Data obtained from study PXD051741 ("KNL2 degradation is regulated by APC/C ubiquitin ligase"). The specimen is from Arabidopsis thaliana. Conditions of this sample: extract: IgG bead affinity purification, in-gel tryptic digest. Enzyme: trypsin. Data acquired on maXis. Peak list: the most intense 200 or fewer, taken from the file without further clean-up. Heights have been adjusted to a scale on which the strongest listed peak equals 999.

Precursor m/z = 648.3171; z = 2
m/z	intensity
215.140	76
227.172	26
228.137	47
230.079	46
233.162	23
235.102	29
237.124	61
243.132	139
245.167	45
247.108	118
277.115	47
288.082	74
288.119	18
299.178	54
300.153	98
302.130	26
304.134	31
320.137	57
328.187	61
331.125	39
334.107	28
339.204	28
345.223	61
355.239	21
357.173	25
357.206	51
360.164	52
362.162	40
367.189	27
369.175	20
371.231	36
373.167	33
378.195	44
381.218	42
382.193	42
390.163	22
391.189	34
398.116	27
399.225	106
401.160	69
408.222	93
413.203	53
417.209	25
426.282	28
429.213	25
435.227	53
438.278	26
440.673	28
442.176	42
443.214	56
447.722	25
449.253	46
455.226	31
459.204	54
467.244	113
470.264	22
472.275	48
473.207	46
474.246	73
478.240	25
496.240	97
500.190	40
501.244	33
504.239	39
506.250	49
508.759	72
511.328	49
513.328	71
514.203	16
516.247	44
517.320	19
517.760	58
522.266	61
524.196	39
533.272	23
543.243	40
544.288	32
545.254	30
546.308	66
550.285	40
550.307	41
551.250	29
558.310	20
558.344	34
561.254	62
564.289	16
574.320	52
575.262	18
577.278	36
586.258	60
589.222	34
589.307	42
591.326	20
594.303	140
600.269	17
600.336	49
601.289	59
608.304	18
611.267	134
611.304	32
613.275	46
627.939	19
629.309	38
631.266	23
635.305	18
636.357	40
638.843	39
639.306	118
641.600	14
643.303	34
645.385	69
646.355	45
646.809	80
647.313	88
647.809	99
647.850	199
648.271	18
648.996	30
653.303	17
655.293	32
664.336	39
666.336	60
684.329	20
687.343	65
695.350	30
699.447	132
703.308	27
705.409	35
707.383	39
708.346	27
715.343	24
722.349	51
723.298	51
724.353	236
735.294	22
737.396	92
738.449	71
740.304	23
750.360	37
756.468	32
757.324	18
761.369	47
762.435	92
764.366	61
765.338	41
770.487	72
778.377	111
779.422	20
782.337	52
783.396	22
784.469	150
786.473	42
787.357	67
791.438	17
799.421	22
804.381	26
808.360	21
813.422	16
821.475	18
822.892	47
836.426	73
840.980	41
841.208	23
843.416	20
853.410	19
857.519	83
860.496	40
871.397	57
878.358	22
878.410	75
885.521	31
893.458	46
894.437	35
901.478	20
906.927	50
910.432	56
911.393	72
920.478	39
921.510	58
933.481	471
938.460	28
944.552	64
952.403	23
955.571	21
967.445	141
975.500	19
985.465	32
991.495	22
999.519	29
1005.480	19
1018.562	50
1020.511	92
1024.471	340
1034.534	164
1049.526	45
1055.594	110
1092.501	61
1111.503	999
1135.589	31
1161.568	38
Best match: AISGGWLDDSFK
Assignment confidence: confident, 99%
Modified residues: none | Calculated mass: 1294.6194 Da | Matched intensity: 19% | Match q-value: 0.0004 | Residues the ladder does not order: A1-I2, S10-K12
Fragment ions: 381.218 is y3; 496.240 is y4; 611.267 is y5; 639.306 is precursor-18^2; 724.353 is y6; 910.432 is y7; 967.445 is y8; 1024.471 is y9; 1111.503 is y10